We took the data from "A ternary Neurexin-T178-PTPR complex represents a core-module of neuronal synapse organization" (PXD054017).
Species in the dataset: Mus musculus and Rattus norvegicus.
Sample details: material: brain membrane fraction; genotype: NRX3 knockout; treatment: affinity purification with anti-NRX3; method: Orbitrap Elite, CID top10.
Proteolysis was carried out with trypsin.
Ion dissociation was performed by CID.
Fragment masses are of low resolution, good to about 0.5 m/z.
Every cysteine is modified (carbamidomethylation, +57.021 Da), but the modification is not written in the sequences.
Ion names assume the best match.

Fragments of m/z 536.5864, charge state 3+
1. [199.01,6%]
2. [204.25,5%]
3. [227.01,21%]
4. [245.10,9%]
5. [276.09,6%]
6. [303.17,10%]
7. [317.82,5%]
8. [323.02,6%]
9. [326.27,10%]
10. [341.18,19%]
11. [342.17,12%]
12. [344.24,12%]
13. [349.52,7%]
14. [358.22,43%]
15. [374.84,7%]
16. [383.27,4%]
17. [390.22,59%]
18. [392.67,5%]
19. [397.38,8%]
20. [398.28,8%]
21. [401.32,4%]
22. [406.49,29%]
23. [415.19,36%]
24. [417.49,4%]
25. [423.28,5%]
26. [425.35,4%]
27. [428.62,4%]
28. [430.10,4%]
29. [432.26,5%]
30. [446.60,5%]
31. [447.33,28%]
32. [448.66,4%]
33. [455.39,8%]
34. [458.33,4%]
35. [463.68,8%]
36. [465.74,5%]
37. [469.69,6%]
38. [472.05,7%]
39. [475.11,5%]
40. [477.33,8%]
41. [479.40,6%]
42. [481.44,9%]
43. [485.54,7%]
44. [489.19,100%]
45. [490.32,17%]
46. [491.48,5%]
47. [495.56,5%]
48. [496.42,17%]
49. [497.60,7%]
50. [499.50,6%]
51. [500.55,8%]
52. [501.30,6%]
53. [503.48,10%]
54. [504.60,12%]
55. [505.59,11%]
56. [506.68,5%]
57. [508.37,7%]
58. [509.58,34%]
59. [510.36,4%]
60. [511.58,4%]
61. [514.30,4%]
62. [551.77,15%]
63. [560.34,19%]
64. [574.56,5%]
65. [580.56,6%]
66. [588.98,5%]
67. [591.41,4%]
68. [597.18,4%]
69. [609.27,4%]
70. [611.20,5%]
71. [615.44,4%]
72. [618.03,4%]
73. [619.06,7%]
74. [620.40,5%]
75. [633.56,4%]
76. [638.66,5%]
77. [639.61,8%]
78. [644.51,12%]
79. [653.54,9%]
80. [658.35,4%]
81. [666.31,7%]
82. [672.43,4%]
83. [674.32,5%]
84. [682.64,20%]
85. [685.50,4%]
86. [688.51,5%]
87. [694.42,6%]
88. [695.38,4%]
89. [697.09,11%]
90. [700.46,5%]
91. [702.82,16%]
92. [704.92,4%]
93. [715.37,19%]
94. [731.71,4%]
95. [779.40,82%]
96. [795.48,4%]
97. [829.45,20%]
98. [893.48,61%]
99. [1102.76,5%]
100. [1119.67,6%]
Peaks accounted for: {"y2 +GK": 204.25, "y3 +V": 303.17, "y4 +E": 432.26, "y7 +PYS": 779.40, "y7(2+)": 390.22, "y8 +N": 893.48, "y8(2+)": 447.33, "y10 +PE": 1119.67, "y10(2+)": 560.34, "b4": 489.19, "b4(2+)": 245.10, "b6 +PE": 715.37, "b6(2+)": 358.22, "b7 +N": 829.45, "b7(2+)": 415.19, "b11(2+)": 653.54, "b12(2+) +V": 702.82, "b7-H2O(2+)": 406.49, "b11-H2O(2+)": 644.51, "b4 13C": 490.32}
Top candidate: RGQM(+15.99)PENPYSEVGK - high
Mods: oxidation on M4
Monoisotopic mass: 1606.7410 Da
Precursor error: -2.2 ppm
Matched intensity: 51%
Cleavages seen: 6 of 13
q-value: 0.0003
Neutral mass: 1606.737 Da